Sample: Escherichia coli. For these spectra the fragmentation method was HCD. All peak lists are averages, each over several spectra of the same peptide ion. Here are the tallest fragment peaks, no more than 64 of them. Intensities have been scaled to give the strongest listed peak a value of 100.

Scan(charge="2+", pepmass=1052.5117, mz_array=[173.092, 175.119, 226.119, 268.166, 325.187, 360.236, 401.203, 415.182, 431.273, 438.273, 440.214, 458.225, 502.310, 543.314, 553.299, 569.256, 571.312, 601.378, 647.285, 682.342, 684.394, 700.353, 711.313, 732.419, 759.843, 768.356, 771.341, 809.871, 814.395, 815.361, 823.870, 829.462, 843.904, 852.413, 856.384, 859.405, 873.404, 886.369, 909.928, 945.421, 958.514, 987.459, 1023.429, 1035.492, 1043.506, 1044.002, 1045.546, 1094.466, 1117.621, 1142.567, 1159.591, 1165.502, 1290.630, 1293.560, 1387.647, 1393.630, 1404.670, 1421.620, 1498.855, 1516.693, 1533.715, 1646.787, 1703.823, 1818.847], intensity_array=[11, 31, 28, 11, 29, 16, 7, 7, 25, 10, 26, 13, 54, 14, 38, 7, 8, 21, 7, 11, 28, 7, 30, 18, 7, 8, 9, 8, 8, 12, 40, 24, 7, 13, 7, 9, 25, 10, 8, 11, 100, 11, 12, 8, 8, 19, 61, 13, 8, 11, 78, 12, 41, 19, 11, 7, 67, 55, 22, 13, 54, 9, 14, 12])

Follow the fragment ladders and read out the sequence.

The neutral mass is 2103.009 Da for the 2+ precursor at m/z 1052.5117.

We read the y series from the C-terminus, starting from water plus a proton (19.018):
y? 360.236: +341.218 = an unread stretch
y? 431.273: +71.037 = A
y? 502.310: +71.037 = A
y? 601.378: +99.068 = V
y? 732.419: +131.041 = M
y? 958.514: +226.095 = possibly E + P
y? 1045.546: +87.032 = S
y? 1159.591: +114.045 = N
y? 1290.630: +131.039 = M
y? 1404.670: +114.040 = N
y? 1533.715: +129.045 = E
y? 1646.787: +113.072 = L/I
y? 1703.823: +57.036 = G
y? 1818.847: +115.024 = D
Delta mass, final y ion to intact peptide (MH+): 285.17 = an unread stretch

Reading from the N-terminal end, the b series starts at a proton (1.007):
b2 173.092: +172.085 = possibly A + T
b4 401.203: +228.111 = possibly D + L/I, or E + V, or M + P
b5 458.225: +57.022 = G
b6 571.312: +113.087 = L/I
b7 700.353: +129.041 = E
b8 814.395: +114.042 = N

The complement of y 1818.847 lies 113.08 from b 173.092: L/I

What the steps support is [gap 172.085]LDGLENMNS[gap 226.095]MVAA[gap 341.218]; they leave the rest open. L = Leu or Ile.

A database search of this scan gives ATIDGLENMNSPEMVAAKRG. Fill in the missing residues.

172.085 Da is AT, whose residues add up to 172.085.
226.095 Da is PE, whose residues add up to 226.095.
341.218 Da is KRG, whose residues add up to 341.218.
Whole peptide: calculated 2103.009 Da, measured 2103.009.

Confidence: 0.99
What each peak is: b2 (173.092), b3-H2O (268.166), y3 (360.236), b4 (401.203), internal DGLE (415.182), y4 (431.273), b5-H2O (440.214), b5 (458.225), y5 (502.310), a6 (543.314), b6-H2O (553.299), b6 (571.312), y6 (601.378), b7-H2O (682.342), b7 (700.353), y7 (732.419), b8 (814.395), y16-NH3^2 (843.904), y16^2 (852.413), y17^2 (909.928), y9 (958.514), precursor-H2O^2 (1043.506), precursor-NH3^2 (1044.002), y10 (1045.546), y11-NH3 (1142.567), y11 (1159.591), y12 (1290.630), y13-NH3 (1387.647), y13 (1404.670), y14-NH3 (1516.693), y14 (1533.715), y15 (1646.787), y16 (1703.823), y17 (1818.847)